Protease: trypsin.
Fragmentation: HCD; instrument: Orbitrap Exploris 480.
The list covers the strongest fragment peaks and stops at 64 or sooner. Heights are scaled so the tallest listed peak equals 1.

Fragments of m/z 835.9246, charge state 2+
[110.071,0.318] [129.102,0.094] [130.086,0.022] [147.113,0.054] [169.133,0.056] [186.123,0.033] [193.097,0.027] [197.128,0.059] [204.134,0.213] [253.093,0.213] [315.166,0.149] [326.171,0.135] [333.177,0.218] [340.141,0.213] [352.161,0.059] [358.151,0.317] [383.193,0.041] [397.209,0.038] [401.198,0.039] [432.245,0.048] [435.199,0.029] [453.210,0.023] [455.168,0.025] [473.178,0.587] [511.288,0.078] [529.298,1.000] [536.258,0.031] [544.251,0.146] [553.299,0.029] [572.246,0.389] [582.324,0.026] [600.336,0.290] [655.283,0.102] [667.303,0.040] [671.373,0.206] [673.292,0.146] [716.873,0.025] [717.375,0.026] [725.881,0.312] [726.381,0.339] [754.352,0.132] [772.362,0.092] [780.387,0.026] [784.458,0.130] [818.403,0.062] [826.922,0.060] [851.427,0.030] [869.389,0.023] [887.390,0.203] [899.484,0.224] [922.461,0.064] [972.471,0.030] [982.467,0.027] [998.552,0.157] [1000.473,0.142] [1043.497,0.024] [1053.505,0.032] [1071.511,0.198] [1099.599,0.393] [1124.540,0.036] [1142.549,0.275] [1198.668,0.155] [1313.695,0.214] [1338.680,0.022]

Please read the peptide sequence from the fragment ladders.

The precursor is at m/z 835.9246, its charge is 2+, and its neutral mass is 1669.835 Da.

y series, C-terminal residue first, counted from water plus a proton (19.018):
y1 147.113: +128.095 = K
y2 204.134: +57.021 = G
y3 333.177: +129.043 = E
y4 432.245: +99.068 = V
y5 529.298: +97.053 = P
y6 600.336: +71.038 = A
y7 671.373: +71.037 = A
y8 784.458: +113.085 = L/I
y9 899.484: +115.026 = D
y10 998.552: +99.068 = V
y11 1099.599: +101.047 = T
y12 1198.668: +99.069 = V
y13 1313.695: +115.027 = D
Last y ion to whole peptide (MH+): 357.15 = a gap that this step does not resolve

Beginning at a proton (1.007), read the b ions from the N-terminus:
b 358.151: +357.144 = a gap that this step does not resolve
b 473.178: +115.027 = D
b 572.246: +99.068 = V
b 673.292: +101.046 = T
b 772.362: +99.070 = V
b 887.390: +115.028 = D
b 1000.473: +113.083 = L/I
b 1071.511: +71.038 = A
b 1142.549: +71.038 = A
b 1338.680: +196.131 = a gap that could be P + V
Gap between the last b ion and the whole peptide (MH+, less water): 314.15 = a gap that could be Q + W

What the steps support is <357.144>DVTVDLAAPVEGK; they leave the rest open. Any L could be I.

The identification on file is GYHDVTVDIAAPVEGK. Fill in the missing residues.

357.144: GYH, 357.144 by calculation
Total: 1669.831 Da calculated, 1669.835 Da from the precursor.

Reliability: high, 99%
Labelled peaks: 147.113 is y1; 204.134 is y2; 333.177 is y3; 432.245 is y4; 529.298 is y5; 600.336 is y6; 671.373 is y7; 784.458 is y8; 899.484 is y9; 998.552 is y10; 1099.599 is y11; 1198.668 is y12; 1313.695 is y13; 725.881 is y14^2+; 358.151 is b3; 473.178 is b4; 572.246 is b5; 673.292 is b6; 772.362 is b7; 887.390 is b8; 1000.473 is b9; 1071.511 is b10; 536.258 is b10^2+; 1142.549 is b11; 1338.680 is b13; 129.102 is y1-H2O; 130.086 is y1-NH3; 186.123 is y2-H2O; 315.166 is y3-H2O; 511.288 is y5-H2O; 582.324 is y6-H2O; 716.873 is y14-H2O^2+; 717.375 is y14-NH3^2+; 340.141 is b3-H2O; 455.168 is b4-H2O; 655.283 is b6-H2O; 754.352 is b7-H2O; 982.467 is b9-H2O; 1053.505 is b10-H2O; 1124.540 is b11-H2O; 193.097 is a2; 544.251 is a5; 826.922 is prec-H2O^2+; 169.133 is int. PV-CO; 197.128 is int. PV; 253.093 is int. HD; 326.171 is int. PVE; 352.161 is int. HDV; 383.193 is int. PVEG; 397.209 is int. APVE; 453.210 is int. HDVT; 110.071 is immonium H; 726.381 is y14^2+ isotope